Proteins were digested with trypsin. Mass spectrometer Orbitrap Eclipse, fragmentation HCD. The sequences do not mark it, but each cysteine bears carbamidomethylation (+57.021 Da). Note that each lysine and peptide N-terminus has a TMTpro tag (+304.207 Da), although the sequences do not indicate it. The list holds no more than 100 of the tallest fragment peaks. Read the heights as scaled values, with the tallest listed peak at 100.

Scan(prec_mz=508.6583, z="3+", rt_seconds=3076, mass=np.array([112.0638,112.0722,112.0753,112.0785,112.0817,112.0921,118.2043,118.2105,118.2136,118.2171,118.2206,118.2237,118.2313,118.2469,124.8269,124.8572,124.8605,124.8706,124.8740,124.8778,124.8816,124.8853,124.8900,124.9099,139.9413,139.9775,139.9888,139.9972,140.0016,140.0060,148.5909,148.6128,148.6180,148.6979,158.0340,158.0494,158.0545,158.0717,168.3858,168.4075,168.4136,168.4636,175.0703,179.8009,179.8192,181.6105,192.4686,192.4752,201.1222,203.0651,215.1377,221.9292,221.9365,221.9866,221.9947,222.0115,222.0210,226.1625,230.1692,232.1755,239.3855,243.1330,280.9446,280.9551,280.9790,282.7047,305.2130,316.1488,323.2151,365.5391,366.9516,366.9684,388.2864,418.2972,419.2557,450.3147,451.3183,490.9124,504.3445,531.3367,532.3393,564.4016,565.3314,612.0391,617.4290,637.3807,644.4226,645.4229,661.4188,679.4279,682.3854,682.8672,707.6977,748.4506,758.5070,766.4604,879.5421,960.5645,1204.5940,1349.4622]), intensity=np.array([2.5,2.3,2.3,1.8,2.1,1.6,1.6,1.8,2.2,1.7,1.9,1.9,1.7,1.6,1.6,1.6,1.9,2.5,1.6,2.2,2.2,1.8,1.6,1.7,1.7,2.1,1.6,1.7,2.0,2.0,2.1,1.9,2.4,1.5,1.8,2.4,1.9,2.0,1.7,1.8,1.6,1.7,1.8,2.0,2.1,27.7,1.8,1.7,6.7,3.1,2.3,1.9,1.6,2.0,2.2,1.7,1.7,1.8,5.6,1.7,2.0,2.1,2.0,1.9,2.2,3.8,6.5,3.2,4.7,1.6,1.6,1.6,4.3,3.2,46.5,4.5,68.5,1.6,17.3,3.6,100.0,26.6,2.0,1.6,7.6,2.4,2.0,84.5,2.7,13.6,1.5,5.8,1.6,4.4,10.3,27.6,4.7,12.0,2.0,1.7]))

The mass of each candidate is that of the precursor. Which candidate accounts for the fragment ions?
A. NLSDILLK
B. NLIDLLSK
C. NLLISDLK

NLLISDLK, option C. Looking at matched b and y ions, we get 7 for A, 6 for B and 12 for C.

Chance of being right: 99%
Assignments: 175.0703 [int SD-CO]; 201.1222 [int IS]; 203.0651 [int SD]; 226.1625 [y1 2+]; 282.7047 [y2 2+]; 305.2130 [intact tag]; 316.1488 [int ISD]; 419.2557 [b1]; 451.3183 [y1]; 504.3445 [a2]; 532.3393 [b2]; 564.4016 [y2]; 617.4290 [a3]; 645.4229 [b3]; 661.4188 [y3-H2O]; 679.4279 [y3]; 748.4506 [y4-H2O]; 758.5070 [b4]; 766.4604 [y4]; 879.5421 [y5]; 960.5645 [b6]